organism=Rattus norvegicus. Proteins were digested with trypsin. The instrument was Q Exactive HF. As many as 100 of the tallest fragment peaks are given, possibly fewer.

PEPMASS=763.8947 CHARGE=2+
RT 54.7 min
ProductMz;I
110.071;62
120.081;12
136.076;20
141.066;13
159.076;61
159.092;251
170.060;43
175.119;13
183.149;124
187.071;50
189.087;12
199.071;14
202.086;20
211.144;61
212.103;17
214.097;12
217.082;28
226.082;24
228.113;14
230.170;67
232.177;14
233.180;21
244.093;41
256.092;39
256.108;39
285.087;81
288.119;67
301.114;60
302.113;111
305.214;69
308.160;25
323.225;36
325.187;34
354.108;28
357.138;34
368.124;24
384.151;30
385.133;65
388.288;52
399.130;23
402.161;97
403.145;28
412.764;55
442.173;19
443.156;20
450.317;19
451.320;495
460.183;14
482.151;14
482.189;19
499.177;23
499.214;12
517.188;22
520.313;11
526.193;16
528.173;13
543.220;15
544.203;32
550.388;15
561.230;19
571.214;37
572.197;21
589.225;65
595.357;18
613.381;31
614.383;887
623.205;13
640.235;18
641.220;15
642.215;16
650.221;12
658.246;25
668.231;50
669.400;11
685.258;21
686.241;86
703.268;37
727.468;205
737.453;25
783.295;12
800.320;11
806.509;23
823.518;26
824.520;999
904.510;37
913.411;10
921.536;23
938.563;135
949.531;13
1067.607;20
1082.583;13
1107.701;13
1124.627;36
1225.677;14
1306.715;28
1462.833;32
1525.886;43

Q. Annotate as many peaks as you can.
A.
451.320 → y1 +K[TMTpro]
614.383 → y2 +Y
727.468 → y3 +I
824.520 → y4 +P
938.563 → y5 +N
1067.607 → y6 +E
1124.627 → y7 +G
1225.677 → y8 +T
302.113 → b2 +WD
460.183 → b4 +TG
589.225 → b5 +E
703.268 → b6 +N
800.320 → b7 +P
913.411 → b8 +I
806.509 → y4-H2O
921.536 → y5-NH3
442.173 → b4-H2O
571.214 → b5-H2O
685.258 → b6-H2O
686.241 → b6-NH3
783.295 → b7-NH3
561.230 → a5
141.066 → TG-H2O internal
159.076 → TG internal
183.149 → PI-CO internal
187.071 → GE internal
189.087 → DT-CO internal
199.071 → DT-H2O internal
211.144 → PI internal
212.103 → NP internal
217.082 → DT internal
226.082 → EN-H2O internal
244.093 → EN internal
288.119 → TGE internal
301.114 → GEN internal
325.187 → NPI internal
402.161 → TGEN internal
403.145 → DTGE internal
136.076 → Y immonium
159.092 → W immonium
305.214 → whole tag

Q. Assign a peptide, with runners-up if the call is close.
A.
1. WDTGENPIYK[TMTpro] [0.99]

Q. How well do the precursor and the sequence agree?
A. Compared with the calculated m/z (763.8942), the error amounts to +0.7 ppm.

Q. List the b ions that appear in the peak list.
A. b2, b4, b5, b6, b7 and b8.

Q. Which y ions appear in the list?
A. y1, y2, y3, y4, y5, y6, y7 and y8.

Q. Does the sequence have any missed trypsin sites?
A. Missed cleavages: none.